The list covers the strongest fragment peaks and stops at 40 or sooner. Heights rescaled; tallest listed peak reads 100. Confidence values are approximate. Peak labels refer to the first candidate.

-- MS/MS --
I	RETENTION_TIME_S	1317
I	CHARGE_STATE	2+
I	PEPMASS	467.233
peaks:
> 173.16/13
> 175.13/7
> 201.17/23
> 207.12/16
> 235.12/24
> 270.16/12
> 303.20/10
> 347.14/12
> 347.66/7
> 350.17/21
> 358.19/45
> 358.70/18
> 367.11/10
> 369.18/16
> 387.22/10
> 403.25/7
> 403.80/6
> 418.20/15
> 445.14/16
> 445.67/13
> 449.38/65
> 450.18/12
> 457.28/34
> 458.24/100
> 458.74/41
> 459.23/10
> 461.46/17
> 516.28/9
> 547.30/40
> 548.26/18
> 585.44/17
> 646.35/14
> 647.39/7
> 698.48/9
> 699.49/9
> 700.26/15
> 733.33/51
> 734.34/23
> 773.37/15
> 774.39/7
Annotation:
- 175.13: y1
- 303.20: y3
- 418.20: y4
- 547.30: y5
- 646.35: y6
- 733.33: y7
- 367.11: y7++
- 201.17: b2
- 387.22: b4
- 516.28: b5
- 270.16: b3-H2O
- 369.18: b4-H2O
- 173.16: a2
- 458.24: parent-H2O++
- 548.26: y5 iso1
- 647.39: y6 iso1
- 734.34: y7 iso1
Interpretation: LSSVEDAGR [confident]
PTMs: none; Chemical formula: C37H64N12O16; Calculated mass: 932.4563 Da; Intensity explained: 47%; Backbone bonds with an ion: 6 of 8; Measured neutral mass: 932.451 Da

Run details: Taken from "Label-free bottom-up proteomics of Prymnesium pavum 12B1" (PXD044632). Material from Prymnesium parvum was analysed. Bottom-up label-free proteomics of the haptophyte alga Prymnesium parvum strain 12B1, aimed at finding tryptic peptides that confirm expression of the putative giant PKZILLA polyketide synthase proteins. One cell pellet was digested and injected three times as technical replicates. Sample details: strain: 12B1; material: lyophilized cell pellet; extract: tryptic peptides (urea/SDS lysate). The proteins had been digested by trypsin. Acquisition: CID on Orbitrap Fusion. Fragment tolerance: 0.5 m/z.